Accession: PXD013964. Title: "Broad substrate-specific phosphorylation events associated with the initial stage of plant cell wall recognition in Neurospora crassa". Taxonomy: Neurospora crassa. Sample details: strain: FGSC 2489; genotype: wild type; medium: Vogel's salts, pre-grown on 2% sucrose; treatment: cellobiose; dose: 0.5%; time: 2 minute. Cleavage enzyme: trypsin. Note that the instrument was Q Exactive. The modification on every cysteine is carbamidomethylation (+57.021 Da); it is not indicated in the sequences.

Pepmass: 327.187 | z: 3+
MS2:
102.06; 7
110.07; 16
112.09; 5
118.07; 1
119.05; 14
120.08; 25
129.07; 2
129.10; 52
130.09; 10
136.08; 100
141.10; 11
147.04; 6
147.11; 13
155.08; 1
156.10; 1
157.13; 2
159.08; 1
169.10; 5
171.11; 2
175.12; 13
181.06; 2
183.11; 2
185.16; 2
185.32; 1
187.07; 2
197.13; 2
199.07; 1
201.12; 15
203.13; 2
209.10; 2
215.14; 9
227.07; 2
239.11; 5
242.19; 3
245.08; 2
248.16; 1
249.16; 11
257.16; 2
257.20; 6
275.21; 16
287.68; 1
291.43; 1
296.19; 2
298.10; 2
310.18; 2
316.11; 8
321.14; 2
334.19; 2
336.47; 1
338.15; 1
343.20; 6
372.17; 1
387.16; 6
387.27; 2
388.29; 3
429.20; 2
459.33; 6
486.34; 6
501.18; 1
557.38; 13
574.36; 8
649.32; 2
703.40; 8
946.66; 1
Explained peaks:
- y(1) +K, 147.11
- y(2) +K, 275.21
- y(3) +I, 388.29
- y(4) +A, 459.33
- y(5) +D, 574.36
- y(5)^2, 287.68
- y(6) +E, 703.40
- y(1)-H2O, 129.10
- y(1)-NH3, 130.09
- y(2)-H2O, 257.20
- y(6)-H2O^2, 343.20
- a(2), 249.16
- int(EDA-H2O), 298.10
- int(EDA), 316.11
- int(IEDA), 429.20
- imm(E), 102.06
- imm(Y), 136.08
Candidate peptides:
1. YIEDAIKK, probability 99%
Modifications: none
Theoretical neutral mass: 978.5386 Da
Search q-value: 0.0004
Source protein: Glutamine synthetase (gln-1, Q86ZF9)
Residues: 270-277
Species: Neurospora crassa
Precursor neutral mass: 978.539 Da